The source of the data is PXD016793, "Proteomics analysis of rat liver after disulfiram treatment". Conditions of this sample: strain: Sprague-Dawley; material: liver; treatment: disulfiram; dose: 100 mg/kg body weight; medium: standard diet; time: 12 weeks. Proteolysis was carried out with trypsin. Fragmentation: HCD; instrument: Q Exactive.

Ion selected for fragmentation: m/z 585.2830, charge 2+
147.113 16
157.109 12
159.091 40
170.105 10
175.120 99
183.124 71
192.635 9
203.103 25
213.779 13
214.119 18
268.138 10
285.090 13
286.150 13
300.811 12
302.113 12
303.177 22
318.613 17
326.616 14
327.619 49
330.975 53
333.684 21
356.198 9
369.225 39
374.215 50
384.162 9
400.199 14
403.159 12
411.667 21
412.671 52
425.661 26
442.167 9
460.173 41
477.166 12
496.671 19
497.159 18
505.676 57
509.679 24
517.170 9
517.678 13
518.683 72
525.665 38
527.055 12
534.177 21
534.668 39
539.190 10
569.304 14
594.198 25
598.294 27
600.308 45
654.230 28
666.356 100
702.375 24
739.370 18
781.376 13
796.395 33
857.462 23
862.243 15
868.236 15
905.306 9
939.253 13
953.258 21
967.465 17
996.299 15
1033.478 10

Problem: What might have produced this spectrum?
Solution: TTWDPAQ[+0.9840]PPR
Confidence: secure, 98%

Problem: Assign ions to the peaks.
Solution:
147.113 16 n/a
157.109 12 y1-H2O
159.091 40 imm. W
170.105 10 n/a
175.120 99 y1
183.124 71 n/a
192.635 9 n/a
203.103 25 b2
213.779 13 n/a
214.119 18 n/a
268.138 10 n/a
285.090 13 n/a
286.150 13 n/a
300.811 12 n/a
302.113 12 n/a
303.177 22 n/a
318.613 17 n/a
326.616 14 n/a
327.619 49 n/a
330.975 53 n/a
333.684 21 y6(2+)
356.198 9 n/a
369.225 39 y3
374.215 50 n/a
384.162 9 n/a
400.199 14 n/a
403.159 12 internal-TWD
411.667 21 n/a
412.671 52 n/a
425.661 26 n/a
442.167 9 n/a
460.173 41 n/a
477.166 12 n/a
496.671 19 n/a
497.159 18 n/a
505.676 57 n/a
509.679 24 n/a
517.170 9 n/a
517.678 13 n/a
518.683 72 n/a
525.665 38 n/a
527.055 12 n/a
534.177 21 n/a
534.668 39 n/a
539.190 10 n/a
569.304 14 y5
594.198 25 n/a
598.294 27 n/a
600.308 45 n/a
654.230 28 n/a
666.356 100 y6
702.375 24 n/a
739.370 18 n/a
781.376 13 y7
796.395 33 n/a
857.462 23 n/a
862.243 15 n/a
868.236 15 n/a
905.306 9 n/a
939.253 13 n/a
953.258 21 n/a
967.465 17 y8
996.299 15 n/a
1033.478 10 n/a